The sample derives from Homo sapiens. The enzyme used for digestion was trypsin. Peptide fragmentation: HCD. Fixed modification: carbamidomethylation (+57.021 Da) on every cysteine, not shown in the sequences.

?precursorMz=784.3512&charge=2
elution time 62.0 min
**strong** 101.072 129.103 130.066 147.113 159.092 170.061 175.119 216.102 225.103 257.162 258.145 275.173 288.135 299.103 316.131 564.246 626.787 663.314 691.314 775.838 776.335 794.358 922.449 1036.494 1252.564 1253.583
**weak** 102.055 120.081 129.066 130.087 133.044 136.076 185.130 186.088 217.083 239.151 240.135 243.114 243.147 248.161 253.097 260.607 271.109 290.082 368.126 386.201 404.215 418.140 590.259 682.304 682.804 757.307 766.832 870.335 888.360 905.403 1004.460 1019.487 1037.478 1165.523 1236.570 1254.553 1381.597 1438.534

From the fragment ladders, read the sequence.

The precursor has m/z 784.3512 and charge 2+, which gives a neutral mass of 1566.688 Da.

The y ladder begins at 19.018 (water plus a proton) and is read from the C-terminus:
y1 147.113: +128.095 = K
y2 275.173: +128.060 = Q
y3 404.215: +129.042 = E
y4 564.246: +160.031 = C(+57.02)
y5 663.314: +99.068 = V
y6 794.358: +131.044 = M
y7 922.449: +128.091 = K
y8 1036.494: +114.045 = N
y9 1165.523: +129.029 = E
y10 1252.564: +87.041 = S
y11 1381.597: +129.033 = E
Delta mass, final y ion to intact peptide (MH+): 186.10 = W

Here is the b series, read from the N-terminus and starting from a proton (1.007):
b2 316.131: +315.124 = a gap (could be E + W, in either order)
b? 1004.460: +688.329 = a gap, not read here

The match is the peptide WESENKMVCEQK. Its calculated mass is 1566.681 Da.

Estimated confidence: confident
Assignments:
101.072  imm Q
102.055  imm E
129.103  y1-H2O
130.087  y1-NH3
133.044  imm C(cam)
147.113  y1
159.092  imm W
217.083  internal ES
243.147  internal NK
257.162  y2-H2O
258.145  y2-NH3
275.173  y2
288.135  a2
290.082  internal CE
316.131  b2
386.201  y3-H2O
404.215  y3
418.140  internal CEQ
564.246  y4
626.787  y10²⁺
663.314  y5
682.304  y11-H2O²⁺
682.804  y11-NH3²⁺
691.314  y11²⁺
757.307  b6-NH3
775.838  prec-NH3²⁺
776.335  y6-H2O
794.358  y6
888.360  b7-NH3
922.449  y7
1004.460  b8
1036.494  y8
1165.523  y9
1252.564  y10
1381.597  y11